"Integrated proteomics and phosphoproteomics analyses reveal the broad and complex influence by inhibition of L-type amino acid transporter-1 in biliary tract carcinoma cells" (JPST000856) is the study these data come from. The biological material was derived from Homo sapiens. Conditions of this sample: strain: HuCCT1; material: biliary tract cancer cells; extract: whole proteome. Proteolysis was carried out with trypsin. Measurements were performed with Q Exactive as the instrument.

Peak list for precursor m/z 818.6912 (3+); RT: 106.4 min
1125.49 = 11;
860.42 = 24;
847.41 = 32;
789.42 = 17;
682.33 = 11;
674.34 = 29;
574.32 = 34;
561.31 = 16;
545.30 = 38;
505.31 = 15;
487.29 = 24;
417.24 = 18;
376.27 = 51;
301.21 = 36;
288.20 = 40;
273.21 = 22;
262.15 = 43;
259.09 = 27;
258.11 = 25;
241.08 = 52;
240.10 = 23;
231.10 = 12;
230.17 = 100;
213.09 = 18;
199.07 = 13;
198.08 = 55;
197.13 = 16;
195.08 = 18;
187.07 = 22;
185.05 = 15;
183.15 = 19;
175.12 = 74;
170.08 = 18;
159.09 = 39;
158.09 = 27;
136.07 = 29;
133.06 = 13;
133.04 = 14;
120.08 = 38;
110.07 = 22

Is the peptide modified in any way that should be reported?
Yes. Modification list: a TMT 6/10/11-plex tag on the N-terminus and carbamidomethylation on C7.

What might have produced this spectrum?
* [TMT6plex]-AWSTGDC[Carbamidomethyl]DNGGDEWEQEIR (99%)

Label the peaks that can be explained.
* 230.17 = tag ion
* 175.12 = y1
* 288.20 = y2
* 159.09 = imm. W
* 545.30 = y4
* 301.21 = b1
* 574.32 = b3
* 847.41 = b6
* 674.34 = y5
* 158.09 = y1-17
* 860.42 = y6
* 487.29 = b2
* 273.21 = a1
* 417.24 = y3
* 133.04 = imm. C(cam)